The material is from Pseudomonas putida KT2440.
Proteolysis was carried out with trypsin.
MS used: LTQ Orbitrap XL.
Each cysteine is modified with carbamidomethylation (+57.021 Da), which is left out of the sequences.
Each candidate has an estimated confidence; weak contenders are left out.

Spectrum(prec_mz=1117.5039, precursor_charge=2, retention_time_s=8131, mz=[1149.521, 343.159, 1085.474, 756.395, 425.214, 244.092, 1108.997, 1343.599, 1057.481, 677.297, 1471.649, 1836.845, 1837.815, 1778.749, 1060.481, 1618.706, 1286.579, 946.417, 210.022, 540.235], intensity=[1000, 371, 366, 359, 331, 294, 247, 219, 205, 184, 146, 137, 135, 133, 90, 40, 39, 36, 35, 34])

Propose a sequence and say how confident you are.
DQVLCFQGHPEFVHDYSR, probability 0.99

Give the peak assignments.
244.092: b2, 343.159: b3, 425.214: y3, 540.235: y4, 677.297: y5, 946.417: y15^2, 1057.481: a9, 1085.474: b9, 1108.997: prec-NH3^2, 1149.521: y9, 1286.579: y10, 1343.599: y11, 1471.649: y12, 1618.706: y13, 1778.749: y14

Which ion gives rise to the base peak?
You are looking at y9 at m/z 1149.521, which corresponds to the last 9 residues (PEFVHDYSR), charge 1+.

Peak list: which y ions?
y3, y4, y5, y9, y10, y11, y12, y13, y14 and y15.